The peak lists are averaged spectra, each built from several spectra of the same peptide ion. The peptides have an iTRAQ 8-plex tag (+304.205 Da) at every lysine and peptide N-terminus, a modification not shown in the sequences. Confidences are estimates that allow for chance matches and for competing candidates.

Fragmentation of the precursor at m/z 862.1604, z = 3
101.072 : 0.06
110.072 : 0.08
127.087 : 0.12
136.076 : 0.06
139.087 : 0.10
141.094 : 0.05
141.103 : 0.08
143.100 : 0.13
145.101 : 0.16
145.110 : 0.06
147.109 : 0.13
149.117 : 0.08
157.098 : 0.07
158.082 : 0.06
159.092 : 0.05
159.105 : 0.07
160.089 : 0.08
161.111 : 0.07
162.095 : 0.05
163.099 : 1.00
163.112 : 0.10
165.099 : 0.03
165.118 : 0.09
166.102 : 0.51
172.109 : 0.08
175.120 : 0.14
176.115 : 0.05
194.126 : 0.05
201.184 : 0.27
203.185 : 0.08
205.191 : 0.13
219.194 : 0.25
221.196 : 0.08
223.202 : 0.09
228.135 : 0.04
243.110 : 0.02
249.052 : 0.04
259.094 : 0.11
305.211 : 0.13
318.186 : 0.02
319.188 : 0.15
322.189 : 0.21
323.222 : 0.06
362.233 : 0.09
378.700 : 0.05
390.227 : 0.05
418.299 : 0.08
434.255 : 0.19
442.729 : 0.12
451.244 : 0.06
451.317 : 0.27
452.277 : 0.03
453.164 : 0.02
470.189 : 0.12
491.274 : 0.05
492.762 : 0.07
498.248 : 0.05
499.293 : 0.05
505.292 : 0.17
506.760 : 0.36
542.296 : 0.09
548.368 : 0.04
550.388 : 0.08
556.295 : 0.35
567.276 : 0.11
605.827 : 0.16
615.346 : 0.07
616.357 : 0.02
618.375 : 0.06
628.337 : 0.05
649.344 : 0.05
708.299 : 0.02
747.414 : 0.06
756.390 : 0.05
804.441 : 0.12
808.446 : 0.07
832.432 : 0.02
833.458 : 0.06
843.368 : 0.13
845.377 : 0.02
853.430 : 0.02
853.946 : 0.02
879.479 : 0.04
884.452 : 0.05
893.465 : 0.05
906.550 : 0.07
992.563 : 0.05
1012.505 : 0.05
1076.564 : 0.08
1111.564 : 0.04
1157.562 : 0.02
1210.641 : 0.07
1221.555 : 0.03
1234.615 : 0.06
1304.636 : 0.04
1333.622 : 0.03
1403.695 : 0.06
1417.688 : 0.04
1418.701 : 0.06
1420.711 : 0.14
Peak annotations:
m/z 451.317: y1+
m/z 550.388: y2+
m/z 906.550: y5+
m/z 362.233: b1+
m/z 499.293: b2+
m/z 628.337: b3+
m/z 756.390: b4+
m/z 378.700: b4++
m/z 884.452: b5+
m/z 442.729: b5++
m/z 1012.505: b6+
m/z 506.760: b6++
m/z 1111.564: b7+
m/z 556.295: b7++
m/z 1210.641: b8+
m/z 605.827: b8++
m/z 498.248: b6-NH3++
m/z 101.072: Q immonium
m/z 110.072: H immonium
m/z 305.211: tag ion
ID: GHEQQQVVIQNINELVK
Estimated confidence: confident, 99%
Modified residues: only the fixed ones; Molecular formula: C99[13C]14H190N32[15N]2O34; Protein match: Polyribonucleotide nucleotidyltransferase (pnp, P05055); Organism: Escherichia coli

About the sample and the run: The sample was obtained from Escherichia coli. How were the ions fragmented? By HCD.